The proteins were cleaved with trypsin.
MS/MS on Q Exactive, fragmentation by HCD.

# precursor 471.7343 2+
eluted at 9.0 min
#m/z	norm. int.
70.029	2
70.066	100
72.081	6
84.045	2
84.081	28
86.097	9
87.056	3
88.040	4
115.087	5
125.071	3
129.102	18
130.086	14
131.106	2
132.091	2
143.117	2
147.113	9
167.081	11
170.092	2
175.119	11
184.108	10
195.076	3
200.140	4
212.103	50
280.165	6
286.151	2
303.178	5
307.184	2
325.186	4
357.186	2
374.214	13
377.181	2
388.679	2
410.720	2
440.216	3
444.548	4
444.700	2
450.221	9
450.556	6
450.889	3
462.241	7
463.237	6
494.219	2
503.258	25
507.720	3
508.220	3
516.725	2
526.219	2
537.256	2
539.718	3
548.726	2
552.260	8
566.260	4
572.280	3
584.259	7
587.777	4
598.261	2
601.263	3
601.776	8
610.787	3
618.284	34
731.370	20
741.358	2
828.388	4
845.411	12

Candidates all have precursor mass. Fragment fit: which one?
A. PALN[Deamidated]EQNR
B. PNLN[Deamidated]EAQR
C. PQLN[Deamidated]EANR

Result: B, PNLN[Deamidated]EAQR. Matching b and y ions: 2 for A, 10 for B and 2 for C.

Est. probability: 99%
Interpreted peaks: 175.119 is y1 | 303.178 is y2 | 374.214 is y3 | 503.258 is y4 | 618.284 is y5 | 731.370 is y6 | 845.411 is y7 | 212.103 is b2 | 325.186 is b3 | 440.216 is b4 | 286.151 is y2-NH3 | 357.186 is y3-NH3 | 601.263 is y5-NH3 | 828.388 is y7-NH3 | 195.076 is b2-NH3 | 184.108 is a2 | 70.066 is imm. P | 84.045 is imm. E-H2O | 86.097 is imm. L/I | 87.056 is imm. N